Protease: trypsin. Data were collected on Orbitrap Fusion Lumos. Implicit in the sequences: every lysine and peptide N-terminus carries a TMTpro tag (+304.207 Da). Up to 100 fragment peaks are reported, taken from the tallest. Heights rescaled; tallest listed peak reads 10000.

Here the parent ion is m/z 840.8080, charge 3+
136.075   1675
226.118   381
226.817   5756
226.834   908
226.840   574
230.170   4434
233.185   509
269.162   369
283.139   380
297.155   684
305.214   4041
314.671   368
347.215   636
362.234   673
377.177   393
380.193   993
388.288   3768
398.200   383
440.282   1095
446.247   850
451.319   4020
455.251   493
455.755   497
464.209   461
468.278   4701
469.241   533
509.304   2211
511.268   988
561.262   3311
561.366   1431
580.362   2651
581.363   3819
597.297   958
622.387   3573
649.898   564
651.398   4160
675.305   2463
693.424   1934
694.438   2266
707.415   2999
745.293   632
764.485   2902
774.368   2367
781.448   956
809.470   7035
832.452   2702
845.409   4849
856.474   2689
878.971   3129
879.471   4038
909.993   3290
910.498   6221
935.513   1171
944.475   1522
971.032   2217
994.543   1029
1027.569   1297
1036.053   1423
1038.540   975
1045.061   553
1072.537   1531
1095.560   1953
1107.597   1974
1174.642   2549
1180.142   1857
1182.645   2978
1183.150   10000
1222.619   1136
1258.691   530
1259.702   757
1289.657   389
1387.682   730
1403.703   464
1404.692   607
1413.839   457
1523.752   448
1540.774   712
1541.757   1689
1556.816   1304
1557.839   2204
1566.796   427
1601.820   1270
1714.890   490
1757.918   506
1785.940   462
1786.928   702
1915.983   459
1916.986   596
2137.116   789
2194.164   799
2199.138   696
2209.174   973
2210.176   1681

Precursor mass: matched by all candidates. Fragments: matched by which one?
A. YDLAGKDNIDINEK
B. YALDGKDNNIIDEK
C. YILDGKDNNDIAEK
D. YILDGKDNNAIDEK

Answer: C (YILDGKDNNDIAEK).

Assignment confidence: very strong, 99%
Peak annotations:
451.32 → y1+
580.36 → y2+
651.40 → y3+
764.49 → y4+
1107.60 → y7+
1222.62 → y8+
856.47 → y10++
468.28 → b1+
581.36 → b2+
694.44 → b3+
809.47 → b4+
649.90 → b6++
707.42 → b7++
878.97 → b10++
935.51 → b11++
971.03 → b12++
440.28 → a1+
136.08 → imm. Y
305.21 → cleaved tag
879.47 → b10++ 13C